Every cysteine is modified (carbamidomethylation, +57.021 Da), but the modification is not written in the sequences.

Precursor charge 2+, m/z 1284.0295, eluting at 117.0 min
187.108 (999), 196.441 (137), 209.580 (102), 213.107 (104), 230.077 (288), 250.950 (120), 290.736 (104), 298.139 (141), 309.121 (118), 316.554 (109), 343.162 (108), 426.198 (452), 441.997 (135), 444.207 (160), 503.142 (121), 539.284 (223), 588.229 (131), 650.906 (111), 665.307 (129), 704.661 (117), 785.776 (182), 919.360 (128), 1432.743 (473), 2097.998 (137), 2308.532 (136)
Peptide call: DNLTLWTSDSCQADGEDSEQQPA
Match probability: 60%
Measured neutral mass: 2566.044 Da
Ions assigned: y2 +PA (187.108) | b2 +DN (230.077) | b3 +L (343.162) | b4 +T (444.207) | y3-NH3 (298.139) | b4-H2O (426.198) | b5-H2O (539.284)

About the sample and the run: The analysed material came from Sparus aurata. Gilthead seabream were exposed to mild and more intense levels of different stressors (overcrowding, repeated net-handling, hypoxia) in triplicate tanks, with four fish per tank sampled. Skin mucus proteomes were profiled by shotgun proteomics to find minimally invasive stress biomarkers and stress-related pathway changes. Sample details: material: skin mucus; treatment: hypoxia. Proteins were cut into peptides with trypsin. Spectra from Q Exactive.